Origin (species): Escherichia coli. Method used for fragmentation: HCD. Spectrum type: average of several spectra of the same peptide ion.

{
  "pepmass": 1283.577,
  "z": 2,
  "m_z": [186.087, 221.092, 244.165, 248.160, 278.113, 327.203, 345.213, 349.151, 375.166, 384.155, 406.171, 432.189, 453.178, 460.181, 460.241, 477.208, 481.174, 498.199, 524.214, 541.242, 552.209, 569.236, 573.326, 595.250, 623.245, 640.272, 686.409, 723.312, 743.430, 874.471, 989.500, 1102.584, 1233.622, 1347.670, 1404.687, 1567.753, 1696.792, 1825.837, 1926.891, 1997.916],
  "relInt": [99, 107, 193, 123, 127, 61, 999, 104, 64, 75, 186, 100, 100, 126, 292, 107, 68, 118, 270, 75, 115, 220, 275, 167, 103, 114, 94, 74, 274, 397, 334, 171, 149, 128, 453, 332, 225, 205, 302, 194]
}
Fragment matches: y2 (248.160) | y3 (345.213) | y4 (460.241) | y5 (573.326) | y6 (686.409) | y7 (743.430) | y8 (874.471) | y9 (989.500) | y10 (1102.584) | y11 (1233.622) | y12 (1347.670) | y13 (1404.687) | y14 (1567.753) | y15 (1696.792) | y16 (1825.837) | y17 (1926.891) | y18 (1997.916) | b2 (221.092) | b3 (384.155) | b4 (498.199) | b5 (569.236) | b6 (640.272) | y3-H2O (327.203) | b4-NH3 (481.174) | b5-NH3 (552.209) | b6-NH3 (623.245) | b7-H2O (723.312) | a5 (541.242) | internal NA (186.087) | internal YN (278.113) | internal YNA (349.151) | internal GYNA (406.171)
Match: YGYNAATEEYGNMIDMGILDPTK (99%)
Chemical formula: C112H168N26O39S2
Explained intensity: 85%
Backbone bonds with an ion: 20 of 22
Protein: Chaperonin GroEL (groEL, P0A6F5)
Organism: Escherichia coli
Order not fixed by the main ion series: Y1-G2, T22-K23